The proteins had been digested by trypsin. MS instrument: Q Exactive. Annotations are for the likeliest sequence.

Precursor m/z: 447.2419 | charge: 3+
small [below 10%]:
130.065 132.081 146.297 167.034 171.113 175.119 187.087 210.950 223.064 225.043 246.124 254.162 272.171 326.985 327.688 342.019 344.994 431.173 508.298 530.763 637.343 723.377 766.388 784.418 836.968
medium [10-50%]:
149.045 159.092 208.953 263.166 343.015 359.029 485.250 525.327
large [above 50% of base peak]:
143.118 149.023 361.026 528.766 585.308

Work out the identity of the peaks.
175.119	y1
272.171	y2
525.327	y4
263.166	y4++
327.688	y5++
485.250	y7++
528.766	y8++
585.308	y9++
171.113	b2
254.162	y2-H2O
508.298	y4-NH3
637.343	y5-NH3
766.388	y6-NH3
143.118	a2
159.092	Imm-W

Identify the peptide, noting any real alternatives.
AVLSWEEPRPR
Probability correct: 0.99
Next best: -

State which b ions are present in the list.
b2.

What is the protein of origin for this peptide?
Myomesin-3 (Myom3, A2ABU4), residues 518 to 528.

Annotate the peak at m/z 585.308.
The signal at m/z 585.308 is annotated y9++: the last 9 residues (LSWEEPRPR), charge 2+.

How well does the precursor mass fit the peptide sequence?
Error -0.4 ppm vs. calculated m/z 447.2421.